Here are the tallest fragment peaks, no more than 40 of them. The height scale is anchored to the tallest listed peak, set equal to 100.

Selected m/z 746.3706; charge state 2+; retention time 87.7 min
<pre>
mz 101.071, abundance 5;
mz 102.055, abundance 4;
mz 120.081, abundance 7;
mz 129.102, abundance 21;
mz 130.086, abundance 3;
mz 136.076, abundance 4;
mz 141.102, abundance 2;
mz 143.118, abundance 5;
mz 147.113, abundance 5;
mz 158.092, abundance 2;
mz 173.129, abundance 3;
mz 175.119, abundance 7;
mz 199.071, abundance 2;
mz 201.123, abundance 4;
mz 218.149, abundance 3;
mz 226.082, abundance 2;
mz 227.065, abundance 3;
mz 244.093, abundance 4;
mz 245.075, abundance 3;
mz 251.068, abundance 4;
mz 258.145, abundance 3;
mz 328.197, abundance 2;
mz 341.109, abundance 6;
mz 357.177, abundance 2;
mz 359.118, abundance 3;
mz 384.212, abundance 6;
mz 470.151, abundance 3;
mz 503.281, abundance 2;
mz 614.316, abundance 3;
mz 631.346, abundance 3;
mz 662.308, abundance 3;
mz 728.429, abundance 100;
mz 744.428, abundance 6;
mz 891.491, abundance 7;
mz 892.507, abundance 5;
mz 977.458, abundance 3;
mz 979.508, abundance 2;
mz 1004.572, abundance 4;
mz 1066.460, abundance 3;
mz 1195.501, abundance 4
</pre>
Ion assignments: 147.113: y1 +K; 503.281: y4 +QVE; 631.346: y5 +Q; 744.428: y6 +I; 891.491: y7 +F; 1004.572: y8 +L; 245.075: b2 +ED; 359.118: b3 +N; 129.102: y1-18; 130.086: y1-17; 258.145: y2-18; 614.316: y5-17; 227.065: b2-18; 341.109: b3-18; 470.151: b4-18; 102.055: a1; 357.177: NEL internal; 101.071: Q immonium; 120.081: F immonium
Sequence: EDNELFIQQVEK
Match confidence: firm
Mods: none; Bonds covered: 8 of 11; Source protein: Rhodanese domain-containing protein (D9Q98_007337, A0A9D4TL18); Organism: Chlorella vulgaris

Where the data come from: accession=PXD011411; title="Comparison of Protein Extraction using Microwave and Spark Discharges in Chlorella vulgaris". Source organism: Chlorella vulgaris. The sample: material: whole cells; treatment: spark discharge; extract: pellet; time: directly processed. The digest was prepared with trypsin. Instrument: Q Exactive; fragmentation: HCD.